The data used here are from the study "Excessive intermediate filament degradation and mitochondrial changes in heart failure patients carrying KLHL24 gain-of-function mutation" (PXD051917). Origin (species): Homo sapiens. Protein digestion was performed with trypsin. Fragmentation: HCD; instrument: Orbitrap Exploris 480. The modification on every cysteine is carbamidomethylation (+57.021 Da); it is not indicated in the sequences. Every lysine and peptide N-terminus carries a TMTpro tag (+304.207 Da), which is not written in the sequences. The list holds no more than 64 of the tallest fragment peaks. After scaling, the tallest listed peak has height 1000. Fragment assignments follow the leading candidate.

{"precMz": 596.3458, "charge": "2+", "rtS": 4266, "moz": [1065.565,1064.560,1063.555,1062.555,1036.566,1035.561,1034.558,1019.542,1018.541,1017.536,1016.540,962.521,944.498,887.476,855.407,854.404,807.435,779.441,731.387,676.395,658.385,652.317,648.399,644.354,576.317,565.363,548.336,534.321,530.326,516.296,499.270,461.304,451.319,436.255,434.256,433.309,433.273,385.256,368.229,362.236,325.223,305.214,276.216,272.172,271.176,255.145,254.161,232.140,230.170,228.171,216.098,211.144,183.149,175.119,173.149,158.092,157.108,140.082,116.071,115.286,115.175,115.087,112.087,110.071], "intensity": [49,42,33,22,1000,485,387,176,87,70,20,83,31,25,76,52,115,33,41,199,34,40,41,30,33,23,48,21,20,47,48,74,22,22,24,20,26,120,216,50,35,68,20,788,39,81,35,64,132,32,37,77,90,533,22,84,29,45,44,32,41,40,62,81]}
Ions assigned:
175.12,y1 +R
385.26,y3 +PL
516.30,y4 +M
644.35,y5 +Q
731.39,y6 +S
362.24,b1 +G
461.30,b2 +V
548.34,b3 +S
676.40,b4 +Q
807.44,b5 +M
157.11,y1-H2O
158.09,y1-NH3
271.18,y2-NH3
368.23,y3-NH3
499.27,y4-NH3
530.33,b3-H2O
658.39,b4-H2O
433.31,a2
648.40,a4
779.44,a5
112.09,imm R-NH3
305.21,cleaved tag
Assignment: GVSQMPLR - very high
PTMs: only the fixed ones
Matched intensity: 30%
Backbone bonds with an ion: 6 of 7
Protein: Bifunctional purine biosynthesis protein ATIC (ATIC, P31939)
Organism: Homo sapiens
Observed mass: 1190.677 Da
Residues whose order the peaks leave open: P6-L7